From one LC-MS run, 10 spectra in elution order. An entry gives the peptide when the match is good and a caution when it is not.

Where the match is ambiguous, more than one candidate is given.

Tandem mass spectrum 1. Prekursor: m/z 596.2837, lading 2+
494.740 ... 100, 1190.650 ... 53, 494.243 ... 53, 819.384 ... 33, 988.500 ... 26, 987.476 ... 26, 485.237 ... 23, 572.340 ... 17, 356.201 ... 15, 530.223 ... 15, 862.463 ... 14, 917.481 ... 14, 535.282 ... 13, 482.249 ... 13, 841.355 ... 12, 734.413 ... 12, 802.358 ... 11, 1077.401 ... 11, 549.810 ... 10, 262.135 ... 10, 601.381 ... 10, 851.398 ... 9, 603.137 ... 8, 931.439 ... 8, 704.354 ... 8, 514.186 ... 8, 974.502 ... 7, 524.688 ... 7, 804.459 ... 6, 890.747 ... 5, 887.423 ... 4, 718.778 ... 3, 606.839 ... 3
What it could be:
- GFPADKNAEDK: 0.90
Theoretical neutral mass: 1190.5568 Da; Precursor error: -3.3 ppm; Share of listed intensity explained: 29%; Bonds covered: 4 of 10; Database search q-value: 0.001; Protein match: Calcineurin-like phosphoesterase (SAMN05444388_102505, A0A1M5JGP1); Protein's organism: Flavobacterium johnsoniae; Precursor neutral mass: 1190.553 Da
Matched peaks:
y2 262.135
y9-H2O++ 485.237
y9++ 494.243
y6 704.354
y7-NH3 802.358
y7 819.384
y9 987.476

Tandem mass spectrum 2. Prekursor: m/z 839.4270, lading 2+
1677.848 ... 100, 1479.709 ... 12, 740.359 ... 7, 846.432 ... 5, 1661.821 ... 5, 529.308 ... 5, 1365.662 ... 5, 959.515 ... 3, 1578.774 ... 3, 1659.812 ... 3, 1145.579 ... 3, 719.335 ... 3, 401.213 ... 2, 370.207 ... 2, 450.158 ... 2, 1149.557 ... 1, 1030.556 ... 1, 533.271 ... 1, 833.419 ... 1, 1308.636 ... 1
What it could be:
- VVNGYDAITTDKPER: 0.99
Theoretical neutral mass: 1676.8370 Da; Precursor error: +1.5 ppm; Share of listed intensity explained: 94%; Bonds covered: 10 of 14; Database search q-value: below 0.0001; Protein match: Large ribosomal subunit protein uL2 (rplB, A5FMZ7); Protein's organism: Flavobacterium johnsoniae; Precursor neutral mass: 1676.839 Da
Matched peaks:
b4 370.207
y3 401.213
NGYD internal 450.158
y4 529.308
b5 533.271
b7 719.335
y13++ 740.359
y7 846.432
y8 959.515
y9 1030.556
y10 1145.579
y11 1308.636
y12 1365.662
y13 1479.709
y14 1578.774
precursor 1677.848

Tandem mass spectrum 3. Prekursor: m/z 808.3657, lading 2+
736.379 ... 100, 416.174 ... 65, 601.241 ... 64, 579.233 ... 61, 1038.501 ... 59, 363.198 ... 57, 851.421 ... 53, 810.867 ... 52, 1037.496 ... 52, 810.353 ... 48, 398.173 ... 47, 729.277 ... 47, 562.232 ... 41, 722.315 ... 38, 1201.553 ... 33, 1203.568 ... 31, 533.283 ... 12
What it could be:
- GQETYGEDPYLTSR: 0.90
Theoretical neutral mass: 1614.7162 Da; Precursor error: +0.4 ppm; Share of listed intensity explained: 46%; Bonds covered: 4 of 13; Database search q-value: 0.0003; Precursor neutral mass: 1614.717 Da
Matched peaks:
y3 363.198
b4-H2O 398.173
b4 416.174
b5 579.233
y7 851.421
y9 1037.496
y9 13C 1038.501

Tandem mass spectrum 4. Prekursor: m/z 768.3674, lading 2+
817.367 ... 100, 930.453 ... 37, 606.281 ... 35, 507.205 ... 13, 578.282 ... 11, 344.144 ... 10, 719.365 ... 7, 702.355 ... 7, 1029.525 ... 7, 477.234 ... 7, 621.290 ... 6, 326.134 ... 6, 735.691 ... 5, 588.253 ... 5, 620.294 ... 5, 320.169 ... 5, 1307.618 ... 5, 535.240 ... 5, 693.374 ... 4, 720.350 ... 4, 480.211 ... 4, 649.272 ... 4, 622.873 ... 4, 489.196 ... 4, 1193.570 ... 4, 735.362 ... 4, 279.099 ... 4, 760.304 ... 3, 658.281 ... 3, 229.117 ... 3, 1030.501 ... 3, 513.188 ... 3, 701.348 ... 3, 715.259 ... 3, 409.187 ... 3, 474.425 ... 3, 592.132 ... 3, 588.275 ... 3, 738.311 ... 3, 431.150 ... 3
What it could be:
- EVDYVIPANDDASK: 0.99
Theoretical neutral mass: 1534.7151 Da; Precursor error: +3.3 ppm; Share of listed intensity explained: 76%; Bonds covered: 7 of 13; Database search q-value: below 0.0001; Protein match: Small ribosomal subunit protein uS2 (rpsB, A5FJG9); Protein's organism: Flavobacterium johnsoniae; Precursor neutral mass: 1534.720 Da
Matched peaks:
b2 229.117
DY internal 279.099
b3-H2O 326.134
b3 344.144
y8++ 409.187
VDYV internal 477.234
b4-H2O 489.196
b4 507.205
y5 535.240
a5 578.282
b5-H2O 588.275
b5 606.281
y6 649.272
b6-H2O 701.348
b6 719.365
y8 817.367
y9 930.453
y10 1029.525
y12 1307.618

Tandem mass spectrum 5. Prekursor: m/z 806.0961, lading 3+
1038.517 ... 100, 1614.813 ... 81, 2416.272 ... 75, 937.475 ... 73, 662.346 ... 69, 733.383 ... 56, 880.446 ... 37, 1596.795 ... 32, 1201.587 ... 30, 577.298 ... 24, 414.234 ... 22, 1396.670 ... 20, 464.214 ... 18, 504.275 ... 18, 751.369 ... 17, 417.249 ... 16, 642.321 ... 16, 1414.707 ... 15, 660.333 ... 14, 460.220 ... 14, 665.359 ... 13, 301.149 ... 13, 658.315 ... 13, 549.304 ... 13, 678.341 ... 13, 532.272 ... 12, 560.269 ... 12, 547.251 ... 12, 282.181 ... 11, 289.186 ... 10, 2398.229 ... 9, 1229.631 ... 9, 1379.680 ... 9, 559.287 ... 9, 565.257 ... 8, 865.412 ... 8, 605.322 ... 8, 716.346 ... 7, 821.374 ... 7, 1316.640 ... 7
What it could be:
- VSIDKDNTTIVSGAGEADIIKNR: 0.60
Precursor neutral mass: 2415.266 Da
Matched peaks:
b3-H2O 282.181
y3 417.249
y13++ 665.359
y18++ 937.475
precursor 2416.272

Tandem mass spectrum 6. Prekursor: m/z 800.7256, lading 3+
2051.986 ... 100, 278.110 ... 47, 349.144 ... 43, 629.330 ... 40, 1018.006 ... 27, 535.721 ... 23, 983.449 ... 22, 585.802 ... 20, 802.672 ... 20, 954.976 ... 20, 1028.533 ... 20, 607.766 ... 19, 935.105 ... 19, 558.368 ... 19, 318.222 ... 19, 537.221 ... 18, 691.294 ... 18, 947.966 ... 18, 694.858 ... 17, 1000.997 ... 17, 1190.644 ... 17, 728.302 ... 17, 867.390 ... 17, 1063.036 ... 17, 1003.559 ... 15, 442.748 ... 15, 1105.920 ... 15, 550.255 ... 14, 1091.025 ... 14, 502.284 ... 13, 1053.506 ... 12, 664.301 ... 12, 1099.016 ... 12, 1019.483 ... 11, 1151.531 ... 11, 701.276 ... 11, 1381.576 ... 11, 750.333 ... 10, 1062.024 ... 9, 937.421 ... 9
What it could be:
- NYAPNTGFFNSANTQTNLQLGK: 0.60
Precursor neutral mass: 2399.155 Da
Matched peaks:
b2 278.110
b3 349.144
y8-NH3++ 442.748
y5 558.368
y11-NH3++ 585.802
y12-NH3++ 629.330
PNTGFF internal 664.301
y13++ 694.858
b7-NH3 701.276
y19-NH3++ 1018.006
y20-NH3++ 1053.506
y20++ 1062.024
b13-NH3 1381.576
y19 2051.986

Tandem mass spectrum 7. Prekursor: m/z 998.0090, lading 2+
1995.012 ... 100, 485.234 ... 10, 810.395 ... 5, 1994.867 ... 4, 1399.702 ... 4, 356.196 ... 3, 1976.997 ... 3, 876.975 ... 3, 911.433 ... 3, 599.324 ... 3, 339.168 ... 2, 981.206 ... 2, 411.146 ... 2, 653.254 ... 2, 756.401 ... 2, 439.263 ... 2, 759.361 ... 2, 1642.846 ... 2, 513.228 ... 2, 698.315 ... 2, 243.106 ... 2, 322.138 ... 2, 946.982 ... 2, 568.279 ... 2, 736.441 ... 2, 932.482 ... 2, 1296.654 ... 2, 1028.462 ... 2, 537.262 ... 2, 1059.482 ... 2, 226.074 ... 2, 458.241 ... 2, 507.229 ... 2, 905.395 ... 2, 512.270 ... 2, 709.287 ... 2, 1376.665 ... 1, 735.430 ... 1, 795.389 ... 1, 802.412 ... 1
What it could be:
- NQLEITETAMEFLAEKK: 0.90
Theoretical neutral mass: 1994.0030 Da; Precursor error: +0.2 ppm; Share of listed intensity explained: 69%; Bonds covered: 5 of 16; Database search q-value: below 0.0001; Precursor neutral mass: 1994.003 Da
Matched peaks:
b2 243.106
b3-NH3 339.168
b3 356.196
b4 485.234
y6 735.430
b7-H2O 810.395
y15++ 876.975
b8-H2O 911.433
y16-NH3++ 932.482
y11 1296.654
precursor 1995.012

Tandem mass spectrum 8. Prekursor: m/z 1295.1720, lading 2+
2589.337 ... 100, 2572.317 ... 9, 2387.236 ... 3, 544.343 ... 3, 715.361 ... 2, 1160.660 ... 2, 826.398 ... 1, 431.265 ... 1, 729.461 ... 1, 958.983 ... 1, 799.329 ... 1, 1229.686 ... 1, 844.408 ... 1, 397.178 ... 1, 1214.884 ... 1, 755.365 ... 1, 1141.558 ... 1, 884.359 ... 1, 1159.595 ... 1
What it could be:
- ATTNDIVETTISNASGANTALLNLGK: 0.60
Precursor neutral mass: 2588.329 Da
Matched peaks:
y4 431.265
y5 544.343
b7 715.361
b8-H2O 826.398
b8 844.408
b11-H2O 1141.558
b11 1159.595
y13 1229.686
precursor 2589.337

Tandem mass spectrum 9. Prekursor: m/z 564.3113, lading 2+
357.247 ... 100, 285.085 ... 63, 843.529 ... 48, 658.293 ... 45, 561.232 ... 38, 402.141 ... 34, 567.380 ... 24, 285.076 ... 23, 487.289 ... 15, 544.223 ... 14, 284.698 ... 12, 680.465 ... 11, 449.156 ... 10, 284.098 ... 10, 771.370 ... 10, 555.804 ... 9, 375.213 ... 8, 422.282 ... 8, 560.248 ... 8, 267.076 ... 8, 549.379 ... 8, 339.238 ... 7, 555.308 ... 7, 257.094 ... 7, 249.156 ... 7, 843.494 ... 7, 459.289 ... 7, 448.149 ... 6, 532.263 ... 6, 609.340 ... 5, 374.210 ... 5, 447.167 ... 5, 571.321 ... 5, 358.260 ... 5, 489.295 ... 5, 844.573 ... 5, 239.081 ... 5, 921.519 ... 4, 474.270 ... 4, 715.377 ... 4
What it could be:
- (+42.01)-MENQILIPK: 0.60
Precursor neutral mass: 1126.608 Da
Matched peaks:
y3-H2O 339.238
y3 357.247
precursor-H2O++ 555.308
precursor-NH3++ 555.804
b5 658.293
b6 771.370

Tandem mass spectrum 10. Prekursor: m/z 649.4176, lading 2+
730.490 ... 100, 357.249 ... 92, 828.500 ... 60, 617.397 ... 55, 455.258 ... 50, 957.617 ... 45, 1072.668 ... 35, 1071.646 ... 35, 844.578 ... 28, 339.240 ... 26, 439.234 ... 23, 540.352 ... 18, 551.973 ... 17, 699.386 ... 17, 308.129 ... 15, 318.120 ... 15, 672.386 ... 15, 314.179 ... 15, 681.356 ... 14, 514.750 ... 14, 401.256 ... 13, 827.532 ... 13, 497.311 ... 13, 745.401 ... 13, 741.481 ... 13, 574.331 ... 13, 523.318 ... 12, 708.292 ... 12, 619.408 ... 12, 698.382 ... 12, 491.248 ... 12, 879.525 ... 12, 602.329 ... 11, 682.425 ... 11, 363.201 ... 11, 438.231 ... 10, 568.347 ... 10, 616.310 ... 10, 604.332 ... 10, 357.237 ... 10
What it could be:
- LINNLIFIPIK: 0.80
- LLNNLIFIPIK: 0.20
Mass alone cannot separate the I and L versions.
Precursor neutral mass: 1296.821 Da
Matched peaks for the first candidate:
y3-H2O 339.240
y6-NH3++ 357.237
y3 357.249
b4-NH3 438.231
b4 455.258
a5 540.352
b5 568.347
y5 617.397
y6 730.490
b7 828.500
y8 957.617
y9 1071.646

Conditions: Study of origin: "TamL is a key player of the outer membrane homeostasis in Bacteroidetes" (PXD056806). Sample origin: Flavobacterium johnsoniae. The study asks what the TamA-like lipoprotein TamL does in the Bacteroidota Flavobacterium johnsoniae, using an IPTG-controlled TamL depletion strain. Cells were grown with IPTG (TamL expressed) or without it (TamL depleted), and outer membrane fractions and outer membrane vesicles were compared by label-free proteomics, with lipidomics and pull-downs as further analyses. Protease used: trypsin. Measurements were performed with timsTOF Pro as the instrument.